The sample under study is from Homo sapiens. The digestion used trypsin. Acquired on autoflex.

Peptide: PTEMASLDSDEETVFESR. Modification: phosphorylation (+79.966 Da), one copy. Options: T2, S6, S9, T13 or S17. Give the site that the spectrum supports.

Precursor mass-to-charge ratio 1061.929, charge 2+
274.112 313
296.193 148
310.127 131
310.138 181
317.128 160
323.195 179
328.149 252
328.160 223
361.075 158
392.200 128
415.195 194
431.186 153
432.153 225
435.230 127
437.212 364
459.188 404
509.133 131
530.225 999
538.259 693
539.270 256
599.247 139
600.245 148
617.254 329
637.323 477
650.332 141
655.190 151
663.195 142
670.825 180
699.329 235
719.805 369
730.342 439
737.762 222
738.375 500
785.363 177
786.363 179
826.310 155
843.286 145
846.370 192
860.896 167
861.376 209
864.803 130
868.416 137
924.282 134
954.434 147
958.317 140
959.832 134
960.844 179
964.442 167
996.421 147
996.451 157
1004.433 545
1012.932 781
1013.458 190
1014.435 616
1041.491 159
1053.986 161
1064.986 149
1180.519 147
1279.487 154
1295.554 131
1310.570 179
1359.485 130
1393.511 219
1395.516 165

The answer is S9, corresponding to PTEMASLDS[Phospho]DEETVFESR. Looking at b6 at 617.254, b7 at 730.342 and y11 at 1393.511, the match is with S9, not with S6. For y6 at 738.375 and y8 at 996.451, S9 gives a match and placement on T13 gives none. On the basis of b4 at 459.188, b5 at 530.225 and b7 at 730.342, the site that fits is S9, not T2.

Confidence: 99%
Fragment ions:
538.259 → y4
637.323 → y5
738.375 → y6
996.451 → y8
1393.511 → y11
328.149 → b3
459.188 → b4
530.225 → b5
617.254 → b6
730.342 → b7
1180.519 → y10-H3PO4
310.138 → b3-H2O
599.247 → b6-H2O
1012.932 → precursor-H3PO4++